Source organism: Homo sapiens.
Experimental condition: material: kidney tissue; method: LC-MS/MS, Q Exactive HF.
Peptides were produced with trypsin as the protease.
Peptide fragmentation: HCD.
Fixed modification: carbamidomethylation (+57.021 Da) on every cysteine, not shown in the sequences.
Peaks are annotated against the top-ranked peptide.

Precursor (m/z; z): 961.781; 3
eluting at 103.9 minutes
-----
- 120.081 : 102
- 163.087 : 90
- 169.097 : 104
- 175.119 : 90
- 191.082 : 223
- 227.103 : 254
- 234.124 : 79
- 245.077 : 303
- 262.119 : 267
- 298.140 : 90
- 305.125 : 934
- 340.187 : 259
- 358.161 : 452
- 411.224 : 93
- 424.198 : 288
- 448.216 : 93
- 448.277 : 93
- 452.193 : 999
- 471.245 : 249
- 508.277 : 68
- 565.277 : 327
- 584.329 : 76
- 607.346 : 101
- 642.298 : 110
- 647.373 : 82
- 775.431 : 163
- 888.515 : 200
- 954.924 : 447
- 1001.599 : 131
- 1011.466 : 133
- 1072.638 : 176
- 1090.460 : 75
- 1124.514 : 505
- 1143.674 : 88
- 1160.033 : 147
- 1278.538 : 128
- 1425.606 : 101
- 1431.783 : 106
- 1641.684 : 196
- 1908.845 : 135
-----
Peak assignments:
y1 +R 175.12
y4 +SAD 448.22
y6 +GH 642.30
y10 1090.46
y12 +ST 1278.54
y13 +F 1425.61
y15 +SE 1641.68
y18 +PAV 1908.85
y18 2+ 954.92
y19 2+ +L 1011.47
y21 2+ +PE 1124.51
y22 2+ +A 1160.03
b1 +[Carbamyl]-F 191.08
b2 +N 305.13
b3 +F 452.19
b4 +L 565.28
a1 163.09
a3 424.20
AP internal 169.10
PE internal 227.10
NF-CO internal 234.12
NF internal 262.12
APE internal 298.14
PEL internal 340.19
LAPE internal 411.22
PELPA internal 508.28
PELPAV internal 607.35
F immonium 120.08
Candidate sequences:
- [Carbamyl]-FNFLAPELPAVSEFSTSETMGHSADR	very high, 99%
Modifications: carbamylation on the N-terminus | Formula: C126H187N33O43S | Protein: Trifunctional enzyme subunit beta, mitochondrial (HADHB, P55084) | Position in protein: 204-229 | Protein's organism: Homo sapiens | Neutral mass: 2882.321 Da